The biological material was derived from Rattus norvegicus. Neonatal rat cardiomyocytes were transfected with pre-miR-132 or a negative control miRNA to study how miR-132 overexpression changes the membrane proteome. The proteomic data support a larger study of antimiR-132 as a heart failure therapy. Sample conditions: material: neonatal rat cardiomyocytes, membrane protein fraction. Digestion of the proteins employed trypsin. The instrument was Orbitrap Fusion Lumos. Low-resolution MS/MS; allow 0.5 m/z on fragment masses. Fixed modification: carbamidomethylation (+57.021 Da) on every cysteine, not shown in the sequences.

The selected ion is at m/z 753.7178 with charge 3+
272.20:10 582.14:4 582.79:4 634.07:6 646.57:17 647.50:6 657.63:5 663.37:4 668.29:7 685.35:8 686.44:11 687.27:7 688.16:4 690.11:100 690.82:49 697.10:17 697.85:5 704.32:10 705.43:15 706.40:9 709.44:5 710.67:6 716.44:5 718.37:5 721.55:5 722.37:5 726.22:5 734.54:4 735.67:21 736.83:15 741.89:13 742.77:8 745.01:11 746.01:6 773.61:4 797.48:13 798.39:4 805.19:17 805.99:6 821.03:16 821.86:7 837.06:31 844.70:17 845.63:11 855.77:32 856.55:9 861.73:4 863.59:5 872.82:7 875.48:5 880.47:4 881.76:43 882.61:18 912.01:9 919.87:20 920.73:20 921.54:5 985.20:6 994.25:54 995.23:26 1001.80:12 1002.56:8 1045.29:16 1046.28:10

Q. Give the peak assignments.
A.
  646.57 y12++
  690.11 y13++ +S
  805.19 y15++ +TE
  855.77 y16++ +T
  919.87 y17++ +E
  1001.80 y18++ +Y
  1045.29 y19++ +S
  697.10 y19+++
  709.44 b13++

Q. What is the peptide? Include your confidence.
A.
#1 GLSYETTESPRPVGQAADRPK (prob. 99%)

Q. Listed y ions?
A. y12, y13, y15, y16, y17, y18 and y19.